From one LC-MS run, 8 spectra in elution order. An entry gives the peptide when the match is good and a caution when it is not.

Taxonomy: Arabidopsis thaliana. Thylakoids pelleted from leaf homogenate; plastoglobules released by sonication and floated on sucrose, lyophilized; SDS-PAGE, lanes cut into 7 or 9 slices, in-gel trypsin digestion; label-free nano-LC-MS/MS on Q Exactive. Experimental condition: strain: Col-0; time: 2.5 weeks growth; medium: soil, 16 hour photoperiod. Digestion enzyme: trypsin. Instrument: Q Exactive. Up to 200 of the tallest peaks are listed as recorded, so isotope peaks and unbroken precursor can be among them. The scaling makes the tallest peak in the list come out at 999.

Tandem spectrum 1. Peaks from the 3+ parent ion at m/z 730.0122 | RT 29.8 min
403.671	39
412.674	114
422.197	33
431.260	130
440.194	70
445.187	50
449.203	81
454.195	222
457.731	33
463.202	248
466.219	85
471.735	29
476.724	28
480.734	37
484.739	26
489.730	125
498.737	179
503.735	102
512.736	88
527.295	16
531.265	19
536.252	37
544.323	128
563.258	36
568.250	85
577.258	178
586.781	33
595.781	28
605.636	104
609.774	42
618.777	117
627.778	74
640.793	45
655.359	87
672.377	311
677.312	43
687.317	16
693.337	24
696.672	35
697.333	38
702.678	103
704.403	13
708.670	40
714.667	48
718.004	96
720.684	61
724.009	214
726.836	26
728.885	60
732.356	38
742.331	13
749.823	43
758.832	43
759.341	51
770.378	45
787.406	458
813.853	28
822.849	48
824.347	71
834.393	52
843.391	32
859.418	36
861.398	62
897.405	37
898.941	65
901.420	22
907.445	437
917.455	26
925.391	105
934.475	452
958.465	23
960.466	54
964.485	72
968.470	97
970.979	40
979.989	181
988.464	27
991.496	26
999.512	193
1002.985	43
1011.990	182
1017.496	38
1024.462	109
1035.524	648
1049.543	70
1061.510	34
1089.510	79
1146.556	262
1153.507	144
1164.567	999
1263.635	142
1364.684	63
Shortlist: {"(fo)-HSGRPGGM(ox)TVETFDQLQQR": 0.75, "(fo)-HSGRP(ox)GGMTVETFDQLQQR": 0.05, "HS(fo)GRPGGM(ox)TVETFDQLQQR": 0.05, "another sequence or form": 0.15}
The fragments leave the site open.
Neutral mass: 2187.015 Da
Assignments (first sequence): 403.671 b8-H2O++; 412.674 b8++; 454.195 b9-H2O++; 463.202 b9++; 466.219 b4; 503.735 b10-H2O++; 512.736 b10++; 527.295 y4-NH3; 544.323 y4; 568.250 b11-H2O++; 577.258 b11++; 618.777 b12-H2O++; 627.778 b12++; 655.359 y5-NH3; 672.377 y5; 677.312 b7; 724.009 prec-H2O+++; 749.823 b14-H2O++; 758.832 b14++; 759.341 b14++ isotope; 770.378 y6-NH3; 787.406 y6; 813.853 b15-H2O++; 822.849 b15++; 824.347 b8; 861.398 b9-CH4SO; 897.405 a9; 917.455 y7-NH3; 925.391 b9; 934.475 y7; 960.466 b10-CH4SO; 968.470 y17++; 979.989 y18-CH4SO++; 1002.985 y18-H2O++; 1011.990 y18++; 1024.462 b10; 1035.524 y8; 1089.510 b11-CH4SO; 1146.556 y9-H2O; 1153.507 b11; 1164.567 y9; 1263.635 y10; 1364.684 y11

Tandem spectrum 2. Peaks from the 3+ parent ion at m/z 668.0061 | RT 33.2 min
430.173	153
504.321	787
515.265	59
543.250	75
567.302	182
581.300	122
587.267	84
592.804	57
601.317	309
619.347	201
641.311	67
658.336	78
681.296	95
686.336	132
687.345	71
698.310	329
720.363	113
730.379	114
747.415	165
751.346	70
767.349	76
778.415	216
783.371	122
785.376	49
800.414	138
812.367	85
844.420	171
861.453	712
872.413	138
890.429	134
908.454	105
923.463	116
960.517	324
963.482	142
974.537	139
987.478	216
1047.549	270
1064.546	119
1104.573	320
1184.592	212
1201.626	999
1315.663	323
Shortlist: none found
Neutral mass: 2000.996 Da

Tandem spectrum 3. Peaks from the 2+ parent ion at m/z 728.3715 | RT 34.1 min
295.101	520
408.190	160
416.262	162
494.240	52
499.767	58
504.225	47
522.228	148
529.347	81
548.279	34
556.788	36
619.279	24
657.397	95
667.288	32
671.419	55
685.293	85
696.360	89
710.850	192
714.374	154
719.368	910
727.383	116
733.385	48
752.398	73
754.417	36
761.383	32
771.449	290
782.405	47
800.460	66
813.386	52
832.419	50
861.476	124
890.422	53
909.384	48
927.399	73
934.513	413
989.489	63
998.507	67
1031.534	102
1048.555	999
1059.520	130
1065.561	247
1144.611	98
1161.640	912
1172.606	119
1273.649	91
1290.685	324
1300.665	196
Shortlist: {"(fo)-HELNYNQIALGR": 0.90}
Share of listed intensity explained: 72%; Neutral mass: 1454.728 Da; Order taken from the database: N6-Q7, A9-R12
Assignments: 295.101 b2; 408.190 b3; 416.262 y4; 494.240 a4; 504.225 b4-H2O; 522.228 b4; 529.347 y5; 667.288 b5-H2O; 685.293 b5; 719.368 prec-H2O++; 754.417 y7-NH3; 771.449 y7; 909.384 b7-H2O; 927.399 b7; 934.513 y8; 1031.534 y9-NH3; 1048.555 y9; 1144.611 y10-NH3; 1161.640 y10; 1273.649 y11-NH3; 1290.685 y11

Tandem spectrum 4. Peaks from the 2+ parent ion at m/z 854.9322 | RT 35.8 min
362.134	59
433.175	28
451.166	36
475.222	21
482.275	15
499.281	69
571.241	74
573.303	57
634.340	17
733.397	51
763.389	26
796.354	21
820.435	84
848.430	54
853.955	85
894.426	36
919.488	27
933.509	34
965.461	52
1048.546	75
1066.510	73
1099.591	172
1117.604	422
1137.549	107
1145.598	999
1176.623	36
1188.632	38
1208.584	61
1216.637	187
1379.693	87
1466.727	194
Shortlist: {"IESYAPS(fo)LSYAPVGAR": 0.80, "IESYAPSLS(fo)YAPVGAR": 0.10}
The fragments leave the site open.
Neutral mass: 1707.850 Da
Assignments (first sequence): 475.222 b4-H2O; 482.275 y5-NH3; 573.303 y11++; 733.397 y7; 820.435 y8; 933.509 y9; 1048.546 y10; 1145.598 y11; 1216.637 y12; 1379.693 y13; 1466.727 y14

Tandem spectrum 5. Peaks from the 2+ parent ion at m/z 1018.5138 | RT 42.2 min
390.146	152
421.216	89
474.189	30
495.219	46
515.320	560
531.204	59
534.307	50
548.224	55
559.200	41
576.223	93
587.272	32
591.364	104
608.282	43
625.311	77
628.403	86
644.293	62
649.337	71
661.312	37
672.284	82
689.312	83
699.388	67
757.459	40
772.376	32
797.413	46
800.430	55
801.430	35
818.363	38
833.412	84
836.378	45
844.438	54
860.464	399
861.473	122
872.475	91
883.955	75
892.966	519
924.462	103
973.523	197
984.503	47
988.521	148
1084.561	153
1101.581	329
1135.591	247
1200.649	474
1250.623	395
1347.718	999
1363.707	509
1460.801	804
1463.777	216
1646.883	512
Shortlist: {"GM(ox)NAWLFVQTDEIPSAIK": 0.99}
Share of listed intensity explained: 56%; Neutral mass: 2035.013 Da; Order taken from the database: G1-A4, D11-E12, P14-K18
Assignments: 390.146 b4; 515.320 y5; 559.200 b5-NH3; 576.223 b5; 625.311 b6-CH4SO; 628.403 y6; 661.312 a6; 672.284 b6-NH3; 689.312 b6; 772.376 b7-CH4SO; 818.363 b7-H2O; 836.378 b7; 872.475 y8; 973.523 y9; 1084.561 y10-NH3; 1101.581 y10; 1200.649 y11; 1347.718 y12; 1460.801 y13; 1646.883 y14

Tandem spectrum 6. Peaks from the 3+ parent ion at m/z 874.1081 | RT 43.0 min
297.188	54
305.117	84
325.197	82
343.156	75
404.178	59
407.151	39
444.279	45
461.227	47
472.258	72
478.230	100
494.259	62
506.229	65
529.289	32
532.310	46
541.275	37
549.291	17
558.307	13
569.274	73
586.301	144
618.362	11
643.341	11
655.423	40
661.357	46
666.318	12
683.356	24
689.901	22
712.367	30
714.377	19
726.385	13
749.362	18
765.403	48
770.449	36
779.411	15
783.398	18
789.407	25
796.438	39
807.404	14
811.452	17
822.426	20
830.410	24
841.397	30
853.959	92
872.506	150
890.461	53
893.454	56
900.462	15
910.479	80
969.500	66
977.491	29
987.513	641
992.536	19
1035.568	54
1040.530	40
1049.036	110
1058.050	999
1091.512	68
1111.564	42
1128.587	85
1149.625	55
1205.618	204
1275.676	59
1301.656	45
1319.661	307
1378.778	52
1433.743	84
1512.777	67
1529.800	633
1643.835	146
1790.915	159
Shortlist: {"GEVGYPGGIFNPLNFAPTQEAK(cam)EK": 0.60, "GEVGYPGGIFNPLNFAPTQEAKE(cam)K": 0.05, "GEVGYPGGIFNPLNFAPTQEAKEK(cam)": 0.05, "another sequence or form": 0.30}
The fragments leave the site open.
Neutral mass: 2619.302 Da
Assignments (first sequence): 472.258 internal-IFNP; 478.230 a5; 494.259 y8++; 506.229 b5; 532.310 y4; 586.301 internal-PGGIFN; 643.341 y5-H2O; 661.357 y5; 712.367 internal-PTQEAK(cam); 765.403 y13++; 789.407 y6; 822.426 y14++; 830.410 b9; 890.461 y7; 969.500 y8-H2O; 987.513 y8; 1040.530 y9-H2O; 1049.036 y19-H2O++; 1058.050 y19++; 1091.512 b11; 1205.618 y10; 1301.656 b13; 1319.661 y11; 1512.777 y13-NH3; 1529.800 y13; 1643.835 y14; 1790.915 y15

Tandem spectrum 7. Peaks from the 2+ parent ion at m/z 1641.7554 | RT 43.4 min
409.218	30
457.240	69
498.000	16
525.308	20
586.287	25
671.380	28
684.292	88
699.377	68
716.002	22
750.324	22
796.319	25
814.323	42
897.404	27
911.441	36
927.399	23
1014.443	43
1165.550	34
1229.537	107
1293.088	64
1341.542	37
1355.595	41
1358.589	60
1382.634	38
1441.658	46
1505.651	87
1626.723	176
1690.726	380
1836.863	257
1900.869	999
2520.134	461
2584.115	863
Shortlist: {"AGLSQIEPDINEDPIGQFETNSIEM(ox)EDFK": 0.90}
Share of listed intensity explained: 89%; Neutral mass: 3281.496 Da; Order taken from the database: A1-Q5, I6-E7, P8-D9, I10-D13, P14-I15, G16-Q17, T20-N21, E24-K29
Assignments: 457.240 b5; 699.377 b7; 796.319 y6-H2O; 814.323 y6; 911.441 b9; 927.399 y7; 1014.443 y8; 1229.537 y10; 1341.542 y11-NH3; 1358.589 y11; 1382.634 b13; 1505.651 y12; 1626.723 y14-CH4SO; 1690.726 y14; 1836.863 y16-CH4SO; 1900.869 y16; 2520.134 y22-CH4SO; 2584.115 y22

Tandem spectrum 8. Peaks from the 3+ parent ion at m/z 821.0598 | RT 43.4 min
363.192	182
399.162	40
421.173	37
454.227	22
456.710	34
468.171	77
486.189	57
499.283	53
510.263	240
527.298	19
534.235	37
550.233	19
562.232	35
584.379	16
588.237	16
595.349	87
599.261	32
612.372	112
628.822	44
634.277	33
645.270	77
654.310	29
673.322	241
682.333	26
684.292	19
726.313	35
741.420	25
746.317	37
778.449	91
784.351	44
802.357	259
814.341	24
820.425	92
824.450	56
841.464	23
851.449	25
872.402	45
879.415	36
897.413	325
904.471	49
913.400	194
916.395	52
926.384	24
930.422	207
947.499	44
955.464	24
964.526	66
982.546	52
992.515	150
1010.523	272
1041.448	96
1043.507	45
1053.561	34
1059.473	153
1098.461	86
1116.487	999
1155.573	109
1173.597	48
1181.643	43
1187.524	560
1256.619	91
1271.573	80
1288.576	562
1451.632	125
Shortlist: {"IGILNTPS(fo)WYTAGEQEYFTDK": 0.85, "another sequence or form": 0.15}
Share of listed intensity explained: 74%; Neutral mass: 2460.158 Da; Order taken from the database: I1-T6, P7-S8, T19-K21
Assignments: 363.192 y3; 421.173 internal-QEY; 456.710 y7-H2O++; 510.263 y4; 550.233 y9-NH3++; 562.232 internal-PS(fo)WY; 584.379 a6; 595.349 b6-NH3; 612.372 b6; 673.322 y5; 726.313 y12++; 784.351 y6-H2O; 802.357 y6; 824.450 b8; 913.400 y7-NH3; 916.395 y15-H2O++; 930.422 y7; 992.515 b9-H2O; 1010.523 b9; 1041.448 y8-H2O; 1059.473 y8; 1098.461 y9-H2O; 1116.487 y9; 1155.573 b10-H2O; 1173.597 b10; 1187.524 y10; 1256.619 b11-H2O; 1288.576 y11; 1451.632 y12